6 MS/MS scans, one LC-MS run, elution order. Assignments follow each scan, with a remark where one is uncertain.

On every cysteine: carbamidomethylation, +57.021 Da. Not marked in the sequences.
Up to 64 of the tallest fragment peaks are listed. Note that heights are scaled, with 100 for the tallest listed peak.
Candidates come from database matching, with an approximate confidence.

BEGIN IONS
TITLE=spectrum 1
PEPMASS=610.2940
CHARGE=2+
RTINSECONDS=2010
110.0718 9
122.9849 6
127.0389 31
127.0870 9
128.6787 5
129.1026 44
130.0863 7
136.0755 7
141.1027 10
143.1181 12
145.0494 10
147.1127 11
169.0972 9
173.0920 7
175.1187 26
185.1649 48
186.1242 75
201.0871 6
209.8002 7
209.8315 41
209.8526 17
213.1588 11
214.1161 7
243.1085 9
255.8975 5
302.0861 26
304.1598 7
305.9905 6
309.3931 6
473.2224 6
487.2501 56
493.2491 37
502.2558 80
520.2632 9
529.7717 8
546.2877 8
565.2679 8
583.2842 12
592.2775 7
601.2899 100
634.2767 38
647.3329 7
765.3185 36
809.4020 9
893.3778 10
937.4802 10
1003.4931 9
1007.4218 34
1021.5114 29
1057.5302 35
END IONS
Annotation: y1+ = 175.1187; y2+ = 304.1598; y5+ = 634.2767; y6+ = 765.3185; y7+ = 893.3778; y8+ = 1007.4218; b2+ = 213.1588; a2+ = 185.1649; precursor-H2O++ = 601.2899
Possible identities:
  VLNQMSNEER (prob. 0.80)

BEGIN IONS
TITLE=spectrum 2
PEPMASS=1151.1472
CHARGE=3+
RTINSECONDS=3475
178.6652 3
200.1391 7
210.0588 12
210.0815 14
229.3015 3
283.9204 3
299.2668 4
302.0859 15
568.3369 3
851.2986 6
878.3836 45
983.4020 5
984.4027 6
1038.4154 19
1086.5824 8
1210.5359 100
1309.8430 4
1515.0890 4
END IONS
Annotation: no ion series assigned
Possible identities: not identified

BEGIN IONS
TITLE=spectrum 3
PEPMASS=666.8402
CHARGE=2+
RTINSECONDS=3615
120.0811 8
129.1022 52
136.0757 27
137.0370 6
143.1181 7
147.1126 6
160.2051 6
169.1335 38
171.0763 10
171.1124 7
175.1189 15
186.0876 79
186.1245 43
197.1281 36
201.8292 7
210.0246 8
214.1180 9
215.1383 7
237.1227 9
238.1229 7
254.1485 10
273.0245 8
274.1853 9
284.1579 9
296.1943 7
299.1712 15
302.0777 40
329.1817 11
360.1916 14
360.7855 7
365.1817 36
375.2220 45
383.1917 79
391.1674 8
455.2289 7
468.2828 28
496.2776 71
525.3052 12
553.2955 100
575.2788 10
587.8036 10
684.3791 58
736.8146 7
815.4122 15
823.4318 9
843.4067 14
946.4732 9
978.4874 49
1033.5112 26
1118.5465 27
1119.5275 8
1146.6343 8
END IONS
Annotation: no ion series assigned
Possible identities: no peptide assigned

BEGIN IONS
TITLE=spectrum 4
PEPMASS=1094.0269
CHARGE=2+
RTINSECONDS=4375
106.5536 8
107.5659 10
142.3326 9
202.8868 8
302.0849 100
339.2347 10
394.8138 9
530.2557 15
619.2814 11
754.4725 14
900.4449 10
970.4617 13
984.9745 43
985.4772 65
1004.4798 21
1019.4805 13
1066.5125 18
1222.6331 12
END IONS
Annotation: no ion series assigned
Possible identities: unassigned

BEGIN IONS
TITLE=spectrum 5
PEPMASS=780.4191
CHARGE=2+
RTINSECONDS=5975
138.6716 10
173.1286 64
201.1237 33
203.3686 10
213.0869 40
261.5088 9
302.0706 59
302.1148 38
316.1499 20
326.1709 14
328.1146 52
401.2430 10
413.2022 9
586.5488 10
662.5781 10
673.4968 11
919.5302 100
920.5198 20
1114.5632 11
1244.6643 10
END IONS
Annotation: y9+ = 919.5302; y12+ = 1244.6643; b2+ = 201.1237; b3+ = 316.1499; b4+ = 413.2022; a2+ = 173.1286; int DP = 213.0869; int IDP = 326.1709; int DPD = 328.1146
Possible identities:
  SIDPDLPIYALAGSK (prob. 0.80)

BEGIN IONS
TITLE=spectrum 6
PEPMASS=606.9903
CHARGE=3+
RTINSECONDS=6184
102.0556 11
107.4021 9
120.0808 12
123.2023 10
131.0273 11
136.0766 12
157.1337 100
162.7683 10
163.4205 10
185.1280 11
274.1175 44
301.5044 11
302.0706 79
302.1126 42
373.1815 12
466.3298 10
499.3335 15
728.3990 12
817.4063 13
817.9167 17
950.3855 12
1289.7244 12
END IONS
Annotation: no ion series assigned
Possible identities: unidentified

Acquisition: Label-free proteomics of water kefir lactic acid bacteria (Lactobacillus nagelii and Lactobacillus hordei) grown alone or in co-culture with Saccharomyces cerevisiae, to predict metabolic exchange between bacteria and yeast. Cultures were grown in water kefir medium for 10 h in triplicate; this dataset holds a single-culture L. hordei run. Conditions of this sample: organism: Liquorilactobacillus hordei; strain: TMW 1.1822; material: whole culture cells; treatment: none (single culture); time: 10 hour; medium: water kefir medium. Cleavage enzyme: trypsin. Instrument: Q Exactive HF, HCD.